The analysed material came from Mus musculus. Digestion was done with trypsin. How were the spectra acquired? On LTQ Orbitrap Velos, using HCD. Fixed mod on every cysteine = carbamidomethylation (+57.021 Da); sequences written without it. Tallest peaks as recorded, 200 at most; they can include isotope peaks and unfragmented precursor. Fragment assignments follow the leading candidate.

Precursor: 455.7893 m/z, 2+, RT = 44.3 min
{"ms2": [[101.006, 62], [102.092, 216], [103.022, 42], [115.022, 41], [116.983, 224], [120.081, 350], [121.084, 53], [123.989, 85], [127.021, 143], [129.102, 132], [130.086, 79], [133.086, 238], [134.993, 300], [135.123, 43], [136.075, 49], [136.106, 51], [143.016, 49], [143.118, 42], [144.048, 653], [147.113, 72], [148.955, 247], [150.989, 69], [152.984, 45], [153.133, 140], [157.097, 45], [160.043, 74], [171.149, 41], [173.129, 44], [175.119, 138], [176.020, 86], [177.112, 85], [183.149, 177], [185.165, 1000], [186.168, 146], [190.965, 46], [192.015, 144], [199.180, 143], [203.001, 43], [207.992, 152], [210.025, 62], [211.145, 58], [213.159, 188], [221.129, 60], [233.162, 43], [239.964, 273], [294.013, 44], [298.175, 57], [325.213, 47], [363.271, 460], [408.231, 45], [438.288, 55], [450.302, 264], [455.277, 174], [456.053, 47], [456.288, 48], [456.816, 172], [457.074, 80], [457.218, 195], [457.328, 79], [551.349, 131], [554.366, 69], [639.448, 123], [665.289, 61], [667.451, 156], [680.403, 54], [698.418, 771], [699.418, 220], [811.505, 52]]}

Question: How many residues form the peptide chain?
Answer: It has 8 residues.

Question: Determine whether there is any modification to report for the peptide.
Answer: Yes. What should be reported: a heavy SILAC label on K8.

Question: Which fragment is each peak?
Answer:
153.13: y1 +K(+6)
363.27: y3 +PI
450.30: y4 +S
551.35: y5 +T
698.42: y6 +F
811.51: y7 +I
213.16: b2 +VI
135.12: y1-H2O
136.11: y1-NH3
680.40: y6-H2O
185.17: a2
298.18: SPI internal
120.08: imm F
121.08: imm F isotope
186.17: a2 isotope
699.42: y6 isotope

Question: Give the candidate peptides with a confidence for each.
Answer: VIFTSPIK(+6)
Confidence: 99%

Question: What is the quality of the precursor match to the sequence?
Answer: Theoretical m/z = 455.7888, thus error = +1.1 ppm.

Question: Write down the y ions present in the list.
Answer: y1, y3, y4, y5, y6 and y7.

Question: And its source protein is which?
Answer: Exosome RNA helicase MTR4 (Mtrex, Q9CZU3), residues 183 to 190 (other genes whose proteins hold it: 1).

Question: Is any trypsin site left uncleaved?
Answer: No.